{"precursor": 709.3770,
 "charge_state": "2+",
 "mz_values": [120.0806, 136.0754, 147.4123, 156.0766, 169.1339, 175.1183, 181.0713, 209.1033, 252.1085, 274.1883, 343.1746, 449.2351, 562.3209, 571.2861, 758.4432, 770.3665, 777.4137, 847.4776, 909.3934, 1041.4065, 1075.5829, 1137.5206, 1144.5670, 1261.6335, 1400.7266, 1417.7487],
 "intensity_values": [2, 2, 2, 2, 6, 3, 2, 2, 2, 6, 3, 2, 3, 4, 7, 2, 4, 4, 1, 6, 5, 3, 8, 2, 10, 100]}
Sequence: RADIDLLSMEVR
P(correct): 90%
Chemical formula: C59H104N18O20S; Monoisotopic mass: 1416.7395 Da; Explained intensity: 70%; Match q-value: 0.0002; Protein's organism: Trichoplusia ni; Measured neutral mass: 1416.739 Da
Peak identities:
175.12 → y1+
274.19 → y2+
847.48 → y7+
1075.58 → y9+
1261.63 → y11+
343.17 → b3+
571.29 → b5+
1144.57 → b10+
1417.75 → precursor+

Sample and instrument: Species listed for the study: Spodoptera frugiperda and Trichoplusia ni. Sample details: strain: High Five; material: cells; extract: tryptic peptides, high pH reversed-phase prefractionated; method: MaxQuant Andromeda peak list, HCD FTMS. Proteolysis was carried out with trypsin. Processing: isotope clusters collapsed and converted to charge 1; other peaks left as measured.